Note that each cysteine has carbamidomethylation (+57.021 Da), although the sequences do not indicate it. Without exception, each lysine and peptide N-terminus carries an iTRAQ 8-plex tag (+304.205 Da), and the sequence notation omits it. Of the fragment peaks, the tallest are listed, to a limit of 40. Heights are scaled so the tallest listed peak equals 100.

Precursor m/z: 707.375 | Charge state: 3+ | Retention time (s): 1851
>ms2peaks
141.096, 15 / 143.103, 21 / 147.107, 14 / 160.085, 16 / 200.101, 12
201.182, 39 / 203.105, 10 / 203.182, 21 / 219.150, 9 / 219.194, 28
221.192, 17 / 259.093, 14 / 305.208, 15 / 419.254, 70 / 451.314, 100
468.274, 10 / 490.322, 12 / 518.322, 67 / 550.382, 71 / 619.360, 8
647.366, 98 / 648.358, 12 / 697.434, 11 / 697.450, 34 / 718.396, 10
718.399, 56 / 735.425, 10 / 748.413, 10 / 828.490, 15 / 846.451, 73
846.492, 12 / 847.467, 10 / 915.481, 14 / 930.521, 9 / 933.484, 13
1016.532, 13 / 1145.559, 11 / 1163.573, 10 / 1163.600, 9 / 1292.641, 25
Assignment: NVEAQSTEEMFVK
Estimated probability: 99%
Monoisotopic mass: 2119.1081 Da
Intensity explained: 72%
Bond coverage: 11 of 12
Protein's organism: Mus musculus
Precursor neutral mass: 2119.103 Da
Peak assignments:
451.31 y1
550.38 y2
697.45 y3
828.49 y4
419.25 b1
518.32 b2
647.37 b3
718.40 b4
846.45 b5
933.48 b6
1163.57 b8
1292.64 b9
915.48 b6-H2O
1016.53 b7-H2O
1145.56 b8-H2O
490.32 a2
619.36 a3
200.10 internal AQ
259.09 internal EE
305.21 whole tag

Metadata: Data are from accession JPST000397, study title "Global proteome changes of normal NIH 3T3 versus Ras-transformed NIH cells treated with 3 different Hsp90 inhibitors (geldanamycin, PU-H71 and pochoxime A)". Organism(s): Mus musculus. Sample conditions: material: cultured fibroblast cells; time: 24 h treatment; medium: DMEM with 10% fetal bovine serum; mixed in run: normal NIH-3T3 and Ras-transformed NIH-3T3 cells treated with vehicle (DMSO), geldanamycin, PU-H71 or pochoxime A. Protease for the digest: trypsin. Instrument used: TripleTOF 5600.